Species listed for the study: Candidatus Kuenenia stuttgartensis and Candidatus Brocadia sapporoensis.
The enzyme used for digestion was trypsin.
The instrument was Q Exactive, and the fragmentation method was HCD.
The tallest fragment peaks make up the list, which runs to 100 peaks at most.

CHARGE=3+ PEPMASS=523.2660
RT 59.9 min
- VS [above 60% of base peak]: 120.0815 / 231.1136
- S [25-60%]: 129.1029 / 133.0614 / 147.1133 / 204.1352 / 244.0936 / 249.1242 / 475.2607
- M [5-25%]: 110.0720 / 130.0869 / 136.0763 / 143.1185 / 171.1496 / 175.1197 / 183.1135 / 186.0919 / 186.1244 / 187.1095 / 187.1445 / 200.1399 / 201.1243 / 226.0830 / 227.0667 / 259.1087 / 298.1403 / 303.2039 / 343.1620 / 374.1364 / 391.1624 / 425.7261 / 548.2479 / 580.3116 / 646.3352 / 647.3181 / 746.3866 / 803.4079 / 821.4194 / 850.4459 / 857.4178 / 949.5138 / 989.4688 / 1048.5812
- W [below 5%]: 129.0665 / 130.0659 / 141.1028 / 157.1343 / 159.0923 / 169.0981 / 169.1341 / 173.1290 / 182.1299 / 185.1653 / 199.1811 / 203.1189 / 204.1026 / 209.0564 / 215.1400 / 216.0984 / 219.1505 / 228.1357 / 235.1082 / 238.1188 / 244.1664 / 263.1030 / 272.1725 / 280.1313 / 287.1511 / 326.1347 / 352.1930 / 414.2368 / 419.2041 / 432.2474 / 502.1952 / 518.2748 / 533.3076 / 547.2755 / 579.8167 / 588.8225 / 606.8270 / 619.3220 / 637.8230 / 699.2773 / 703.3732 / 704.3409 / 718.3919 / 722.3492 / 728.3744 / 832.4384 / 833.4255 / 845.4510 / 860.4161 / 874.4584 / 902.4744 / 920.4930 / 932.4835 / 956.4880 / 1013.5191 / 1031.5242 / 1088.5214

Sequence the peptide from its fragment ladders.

Precursor m/z 523.2660, charge 3+, neutral mass 1566.776 Da.

y series from the C-terminal end, starting value H2O + H+ (19.018):
y1 147.1133: +128.0955 = K
y2 204.1352: +57.0219 = G
y3 303.2039: +99.0687 = V
y4 432.2474: +129.0435 = E
y5 547.2755: +115.0281 = D
y6 703.3732: +156.0977 = R
y7 850.4459: +147.0727 = F
y8 949.5138: +99.0679 = V
y9 1048.5812: +99.0674 = V
From the last y ion to the whole peptide (MH+): 519.20 = a stretch of undetermined residues

From these steps alone: [gap 519.20]VVFRDEVGK.

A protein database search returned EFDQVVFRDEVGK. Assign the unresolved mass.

519.20 = EFDQ (calculated 519.197)
Its calculated mass is 1566.768 Da, and the precursor gives 1566.776.

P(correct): 0.99
Fragment assignments: 120.08 -> F immonium | 129.10 -> y1-H2O | 204.14 -> y2 | 244.09 -> int(DQ) | 147.11 -> y1 | 475.26 -> y8^2 | 249.12 -> a2 | 130.09 -> y1-NH3 | 259.11 -> b2-H2O | 580.31 -> y10-NH3^2 | 949.51 -> y8 | 425.73 -> y7^2 | 374.14 -> b3-H2O | 850.45 -> y7 | 186.12 -> y2-H2O | 303.20 -> y3 | 391.16 -> int(FDQ) | 646.34 -> y11^2 | 1048.58 -> y9 | 187.11 -> y2-NH3 | 200.14 -> int(QV-CO) | 343.16 -> int(DQV) | 548.25 -> int(FRDE) | 263.10 -> int(FD) | 502.20 -> b4-H2O | 703.37 -> y6 | 432.25 -> y4 | 518.27 -> int(VFRD) | 579.82 -> y10-H2O^2 | 228.14 -> int(QV) | 832.44 -> y7-H2O | 833.43 -> y7-NH3 | 414.24 -> y4-H2O | 547.28 -> y5 | 352.19 -> y6^2 | 235.11 -> int(FD-CO) | 419.20 -> int(FRD) | 216.10 -> int(DQ-CO) | 588.82 -> y10^2 | 932.48 -> y8-NH3 | 637.82 -> y11-NH3^2